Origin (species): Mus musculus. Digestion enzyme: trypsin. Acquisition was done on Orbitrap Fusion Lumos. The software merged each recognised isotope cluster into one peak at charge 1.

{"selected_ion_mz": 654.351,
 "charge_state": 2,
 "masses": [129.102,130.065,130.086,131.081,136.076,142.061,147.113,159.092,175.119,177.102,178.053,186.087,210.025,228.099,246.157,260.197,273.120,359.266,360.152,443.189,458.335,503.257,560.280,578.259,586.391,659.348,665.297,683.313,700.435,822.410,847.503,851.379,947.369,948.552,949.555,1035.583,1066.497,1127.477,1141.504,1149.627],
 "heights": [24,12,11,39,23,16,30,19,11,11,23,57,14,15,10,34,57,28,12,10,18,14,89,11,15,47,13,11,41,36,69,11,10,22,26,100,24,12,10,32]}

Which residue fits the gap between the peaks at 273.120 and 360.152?
That is a gap of 87.032, so it matches serine (S) (residue mass 87.032).

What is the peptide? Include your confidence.
[+57.0215]-TNSTFNQVVLK 85%

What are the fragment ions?
y1-H2O (129.102), y1-NH3 (130.086), a1 (131.081), y1 (147.113), y2 (260.197), b2 (273.120), y3 (359.266), b3 (360.152), b4-H2O (443.189), y4 (458.335), y5 (586.391), y6 (700.435), y7 (847.503), y8 (948.552), y8+i (949.555), y9 (1035.583), y10 (1149.627)

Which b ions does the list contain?
b2 and b3.

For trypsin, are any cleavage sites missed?
No, none.